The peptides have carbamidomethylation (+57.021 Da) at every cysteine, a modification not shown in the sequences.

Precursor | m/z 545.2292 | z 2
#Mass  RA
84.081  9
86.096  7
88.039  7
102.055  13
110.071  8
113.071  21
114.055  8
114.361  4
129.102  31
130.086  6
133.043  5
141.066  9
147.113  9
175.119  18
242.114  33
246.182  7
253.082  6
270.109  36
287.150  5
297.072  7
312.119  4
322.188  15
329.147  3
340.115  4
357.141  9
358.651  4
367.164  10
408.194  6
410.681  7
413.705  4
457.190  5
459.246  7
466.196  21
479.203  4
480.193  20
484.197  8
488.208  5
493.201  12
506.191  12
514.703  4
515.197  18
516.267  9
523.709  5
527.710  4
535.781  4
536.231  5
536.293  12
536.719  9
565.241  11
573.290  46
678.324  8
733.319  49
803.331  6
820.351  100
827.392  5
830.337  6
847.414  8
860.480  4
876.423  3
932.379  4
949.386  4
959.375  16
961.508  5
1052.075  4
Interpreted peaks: [(175.12, "y1 +R"), (322.19, "y2 +F"), (459.25, "y3 +H"), (516.27, "y4 +G"), (573.29, "y5 +G"), (287.15, "y5²⁺"), (733.32, "y6 +C"), (367.16, "y6²⁺"), (820.35, "y7 +S"), (410.68, "y7²⁺"), (949.39, "y8 +E"), (141.07, "b1 +[+26.0157]-N"), (270.11, "b2 +E"), (357.14, "b3 +S"), (358.65, "y6-NH3²⁺"), (803.33, "y7-NH3"), (932.38, "y8-NH3"), (466.20, "y8-H2O²⁺"), (253.08, "b2-NH3"), (340.12, "b3-NH3"), (113.07, "a1"), (242.11, "a2"), (329.15, "a3"), (536.23, "precursor-H2O²⁺"), (536.72, "precursor-NH3²⁺"), (102.06, "imm(E)"), (110.07, "imm(H)"), (133.04, "imm(C(cam))")]
Peptide candidates:
1. [+26.0157]-NESCGGHFR - 80%
2. none of these - 20%

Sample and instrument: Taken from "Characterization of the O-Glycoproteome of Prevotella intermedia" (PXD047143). The sample derives from Prevotella intermedia ATCC 25611 = DSM 20706. Experimental condition: strain: ATCC 25611. Protein cleavage by trypsin. Instrument used: Orbitrap Fusion Lumos.